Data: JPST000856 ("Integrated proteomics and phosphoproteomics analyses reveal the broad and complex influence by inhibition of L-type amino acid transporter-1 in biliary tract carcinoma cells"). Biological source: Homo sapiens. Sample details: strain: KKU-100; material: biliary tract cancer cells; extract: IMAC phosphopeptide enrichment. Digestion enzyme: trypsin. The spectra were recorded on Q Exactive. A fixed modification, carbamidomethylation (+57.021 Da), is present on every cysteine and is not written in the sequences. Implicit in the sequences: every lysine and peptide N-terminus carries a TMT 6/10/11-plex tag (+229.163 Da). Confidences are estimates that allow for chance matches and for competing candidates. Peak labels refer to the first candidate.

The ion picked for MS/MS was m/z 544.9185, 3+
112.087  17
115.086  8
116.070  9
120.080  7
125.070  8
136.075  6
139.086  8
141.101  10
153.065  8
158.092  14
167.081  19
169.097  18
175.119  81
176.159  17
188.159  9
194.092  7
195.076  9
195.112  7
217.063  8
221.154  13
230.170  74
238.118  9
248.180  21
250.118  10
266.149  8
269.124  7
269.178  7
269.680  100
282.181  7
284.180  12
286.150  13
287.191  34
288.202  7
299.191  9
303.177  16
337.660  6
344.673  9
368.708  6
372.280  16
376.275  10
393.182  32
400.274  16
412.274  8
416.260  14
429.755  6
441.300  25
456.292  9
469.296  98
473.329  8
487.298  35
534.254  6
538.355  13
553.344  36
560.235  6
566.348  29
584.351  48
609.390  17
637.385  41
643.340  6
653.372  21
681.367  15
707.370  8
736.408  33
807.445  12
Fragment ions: {"175.119": "y1 +R", "303.177": "y2 +Q", "416.260": "y3 +L", "487.298": "y4 +A", "584.351": "y5 +P", "287.191": "b1 +G", "400.274": "b2 +L", "158.092": "y1-NH3", "286.150": "y2-NH3", "653.372": "y6-H3PO4", "469.296": "b3-H3PO4", "566.348": "b4-H3PO4", "637.385": "b5-H3PO4", "372.280": "a2", "282.181": "internal PAL", "112.087": "Imm-R-NH3", "230.170": "cleaved tag"}
Peptide candidates:
1. GLS(+79.97)PAM(+15.99)S(+79.97)PALQR | firm
Mods: phosphorylation on S3, oxidation on M6 and phosphorylation on S7
Molecular formula: C60[13C]4H112N17[15N]O25P2S
Error: -0.6 ppm
Intensity explained: 48%
Bonds covered: 7 of 11
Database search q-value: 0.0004
Protein's organism: Homo sapiens
Measured neutral mass: 1631.734 Da